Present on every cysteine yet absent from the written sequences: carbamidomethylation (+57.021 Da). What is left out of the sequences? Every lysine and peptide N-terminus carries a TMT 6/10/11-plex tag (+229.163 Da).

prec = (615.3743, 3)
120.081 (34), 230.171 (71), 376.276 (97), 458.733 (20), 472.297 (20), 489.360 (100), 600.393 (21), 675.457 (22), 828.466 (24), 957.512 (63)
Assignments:
y(1) +K 376.276
y(2) +L 489.360
y(4) +SV 675.457
b(2) +EL 472.297
b(6) 828.466
b(7) +E 957.512
intact tag 230.171
Rank 1: ELLEGGELVSVLK (confident, 99%)
Mods: only the fixed ones; Molecular formula: C78[13C]8H148N16[15N]2O25; Intensity explained: 84%; Protein match: Glutaredoxin 3 (glrx3, Q5XJ54); Protein positions: 311-323; Species: Danio rerio; Order not fixed by the main ion series: E1-L2, L3-G6, L8-V9, S10-V11

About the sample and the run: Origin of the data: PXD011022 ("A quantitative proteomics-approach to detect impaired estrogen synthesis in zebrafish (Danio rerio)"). Biological source: Danio rerio. The sample: material: liver; time: 21 days exposure. Proteins were subjected to digestion with trypsin. The experiment used Q Exactive as its mass spectrometer.